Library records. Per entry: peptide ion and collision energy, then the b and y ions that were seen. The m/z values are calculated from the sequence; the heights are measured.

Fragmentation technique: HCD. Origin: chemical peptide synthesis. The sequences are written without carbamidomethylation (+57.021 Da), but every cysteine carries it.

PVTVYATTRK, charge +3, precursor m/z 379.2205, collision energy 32
147.113 12 y1
197.128 35 b2
202.634 2 y3^2+
253.158 12 y4^2+
288.677 5 y5^2+
298.176 65 b3
303.214 5 y2
370.208 12 y6^2+
397.245 40 b4
404.262 41 y3
419.743 6 y7^2+
470.267 6 y8^2+
505.309 100 y4
560.308 7 b5
576.346 93 y5
739.410 79 y6
838.478 14 y7
939.526 6 y8

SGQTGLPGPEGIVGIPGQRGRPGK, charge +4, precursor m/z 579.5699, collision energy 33
145.061 5 b2
147.113 2 y1
172.108 1 y5^3+
204.134 1 y2
273.119 9 b3
301.187 2 y3
318.186 1 y9^3+
374.167 7 b4
407.911 1 y12^3+
428.249 1 y8^2+
431.188 6 b5
476.775 19 y9^2+
514.310 1 y5
533.317 5 y10^2+
539.978 28 y16^3+
544.273 13 b6
558.985 3 y17^3+
561.828 95 y11^2+
591.336 65 y18^3+
611.362 100 y12^2+
629.030 3 y19^3+
641.325 1 b7
667.904 14 y13^2+
696.415 58 y14^2+
698.347 6 b8
760.936 17 y15^2+
795.400 1 b9
809.463 10 y16^2+
837.974 15 y17^2+
886.500 8 y18^2+
952.544 1 y9
981.464 6 b11
1094.548 2 b12

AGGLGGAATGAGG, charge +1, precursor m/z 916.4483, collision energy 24
133.061 1 y2
186.087 1 b3
204.098 1 y3
261.119 2 y4
299.171 3 b4
356.193 6 b5
362.167 12 y5
413.214 9 b6
433.204 29 y6
484.251 45 b7
504.241 13 y7
555.289 72 b8
561.263 16 y8
618.284 32 y9
656.336 63 b9
713.358 44 b10
731.368 7 y10
784.395 100 b11
788.390 16 y11
841.416 29 b12
845.411 2 y12

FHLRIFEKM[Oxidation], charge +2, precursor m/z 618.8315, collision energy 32
166.053 100 y1
285.135 43 b2
294.148 16 y2
398.219 8 b3
407.740 5 b6^2+
423.191 7 y3
472.261 9 b7^2+
536.309 28 b8^2+
545.297 26 y8^2+
554.320 15 b4
667.404 9 b5
814.472 20 b6
839.444 5 y6
943.515 55 b7
952.528 25 y7
1071.610 36 b8

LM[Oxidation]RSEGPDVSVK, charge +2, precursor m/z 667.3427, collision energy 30
147.113 100 y1
246.181 45 y2
333.213 39 y3
432.282 82 y4
451.705 24 b8^2+
501.240 10 b9^2+
544.756 21 b10^2+
610.801 6 y11^2+
633.302 18 b5
701.383 23 y7
902.404 81 b8
917.457 6 y9
1001.472 21 b9
1088.504 32 b10
1187.573 38 b11